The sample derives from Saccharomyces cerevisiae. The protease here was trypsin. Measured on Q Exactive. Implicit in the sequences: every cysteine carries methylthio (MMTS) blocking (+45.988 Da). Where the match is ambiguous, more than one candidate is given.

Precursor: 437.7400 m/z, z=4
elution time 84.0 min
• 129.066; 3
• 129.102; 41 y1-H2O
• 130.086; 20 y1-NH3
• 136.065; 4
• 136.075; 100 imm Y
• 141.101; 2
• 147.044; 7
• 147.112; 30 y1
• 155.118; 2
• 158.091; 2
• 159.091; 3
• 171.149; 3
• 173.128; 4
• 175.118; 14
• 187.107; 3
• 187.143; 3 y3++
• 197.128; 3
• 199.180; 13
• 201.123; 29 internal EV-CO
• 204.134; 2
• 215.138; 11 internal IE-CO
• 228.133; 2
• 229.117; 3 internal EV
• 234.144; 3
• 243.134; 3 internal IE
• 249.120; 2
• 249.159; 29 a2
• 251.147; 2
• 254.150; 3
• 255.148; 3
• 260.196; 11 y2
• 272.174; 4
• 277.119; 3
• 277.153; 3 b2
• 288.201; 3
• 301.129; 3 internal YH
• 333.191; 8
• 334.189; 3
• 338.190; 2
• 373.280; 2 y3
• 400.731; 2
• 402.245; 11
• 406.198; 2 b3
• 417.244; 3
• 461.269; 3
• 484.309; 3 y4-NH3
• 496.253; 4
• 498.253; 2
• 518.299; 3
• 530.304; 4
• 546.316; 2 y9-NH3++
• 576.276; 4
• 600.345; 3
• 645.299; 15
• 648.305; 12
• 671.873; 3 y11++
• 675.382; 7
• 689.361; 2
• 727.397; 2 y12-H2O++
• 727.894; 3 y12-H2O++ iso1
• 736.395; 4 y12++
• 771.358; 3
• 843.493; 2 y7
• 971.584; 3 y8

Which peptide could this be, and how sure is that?
YIEAYHKEVNQLLK
Conf.: near certain
Next best: none found

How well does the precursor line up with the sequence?
A theoretical m/z of 437.7399 puts the error at +0.2 ppm.

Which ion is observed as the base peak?
The ion at m/z 136.075 is imm Y, corresponding to the immonium ion of tyrosine.

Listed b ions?
b2 and b3.